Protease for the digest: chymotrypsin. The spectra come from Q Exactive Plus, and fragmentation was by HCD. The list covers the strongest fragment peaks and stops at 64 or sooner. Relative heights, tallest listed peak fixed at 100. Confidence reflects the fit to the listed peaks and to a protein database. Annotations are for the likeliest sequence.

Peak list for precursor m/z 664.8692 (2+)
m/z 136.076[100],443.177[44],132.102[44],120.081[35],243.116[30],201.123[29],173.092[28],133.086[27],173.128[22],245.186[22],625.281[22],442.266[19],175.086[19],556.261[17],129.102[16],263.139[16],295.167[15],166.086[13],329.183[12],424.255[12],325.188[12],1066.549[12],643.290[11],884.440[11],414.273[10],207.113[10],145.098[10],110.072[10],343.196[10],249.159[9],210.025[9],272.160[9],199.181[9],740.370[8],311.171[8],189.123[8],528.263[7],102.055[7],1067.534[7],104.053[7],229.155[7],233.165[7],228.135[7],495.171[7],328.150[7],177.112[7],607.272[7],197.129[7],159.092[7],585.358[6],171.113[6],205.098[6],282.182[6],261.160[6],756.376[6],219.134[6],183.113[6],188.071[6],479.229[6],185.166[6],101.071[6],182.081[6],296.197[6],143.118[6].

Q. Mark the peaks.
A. 102.055 (imm(E)), 132.102 (y1), 145.098 (a2), 173.092 (b2), 228.135 (internal AVG), 245.186 (y2), 272.160 (b3), 311.171 (b4-H2O), 328.150 (internal PTE), 329.183 (b4), 414.273 (a5), 424.255 (b5-H2O), 442.266 (b5), 443.177 (internal PTED), 556.261 (internal PTEDI), 643.290 (internal PTEDIS), 884.440 (b9), 1066.549 (b11-H2O)

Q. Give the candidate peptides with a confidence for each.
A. TAVGLPTEDISLL
P(correct): 0.99
Competing matches: none